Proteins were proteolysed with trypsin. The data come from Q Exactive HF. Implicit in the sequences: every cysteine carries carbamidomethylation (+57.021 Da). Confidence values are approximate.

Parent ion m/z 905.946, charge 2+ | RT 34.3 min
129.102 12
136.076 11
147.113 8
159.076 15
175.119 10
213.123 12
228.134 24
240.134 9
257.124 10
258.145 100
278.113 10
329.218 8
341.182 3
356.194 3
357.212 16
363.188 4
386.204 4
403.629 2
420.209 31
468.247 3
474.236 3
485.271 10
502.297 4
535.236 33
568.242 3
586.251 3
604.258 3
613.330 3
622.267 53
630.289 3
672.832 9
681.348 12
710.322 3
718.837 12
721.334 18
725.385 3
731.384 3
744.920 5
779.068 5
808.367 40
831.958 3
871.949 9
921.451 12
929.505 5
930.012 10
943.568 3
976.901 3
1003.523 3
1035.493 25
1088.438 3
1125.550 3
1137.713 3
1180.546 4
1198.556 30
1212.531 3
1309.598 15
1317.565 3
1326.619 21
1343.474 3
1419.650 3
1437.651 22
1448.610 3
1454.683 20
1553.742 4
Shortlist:
1. TGVVQQYNLSVSN(deam)GSEK, very strong
Chemical formula: C76H123N21O30
Calculated monoisotopic mass: 1809.8745 Da
Bond coverage: 14 of 16
Precursor neutral mass: 1809.877 Da
Order not shown by the fragments: T1-G2, S15-E16
Matched peaks:
129.102 12 y1-H2O
136.076 11 imm. Y
147.113 8 y1
159.076 15 b2
175.119 10 none
213.123 12 none
228.134 24 internal-VQ
240.134 9 b3-H2O
257.124 10 internal-QQ
258.145 100 b3
278.113 10 internal-YN
329.218 8 a4
341.182 3 none
356.194 3 internal-VQQ
357.212 16 b4
363.188 4 y3
386.204 4 none
403.629 2 none
420.209 31 y4
468.247 3 b5-NH3
474.236 3 none
485.271 10 b5
502.297 4 none
535.236 33 y5
568.242 3 none
586.251 3 none
604.258 3 y6-H2O
613.330 3 b6
622.267 53 y6
630.289 3 none
672.832 9 none
681.348 12 none
710.322 3 none
718.837 12 y13-H2O 2+
721.334 18 y7
725.385 3 none
731.384 3 none
744.920 5 none
779.068 5 none
808.367 40 y8
831.958 3 none
871.949 9 none
921.451 12 y9
929.505 5 none
930.012 10 none
943.568 3 none
976.901 3 none
1003.523 3 b9
1035.493 25 y10
1088.438 3 none
1125.550 3 none
1137.713 3 none
1180.546 4 y11-H2O
1198.556 30 y11
1212.531 3 none
1309.598 15 y12-NH3
1317.565 3 none
1326.619 21 y12
1343.474 3 none
1419.650 3 none
1437.651 22 y13-NH3
1448.610 3 none
1454.683 20 y13
1553.742 4 y14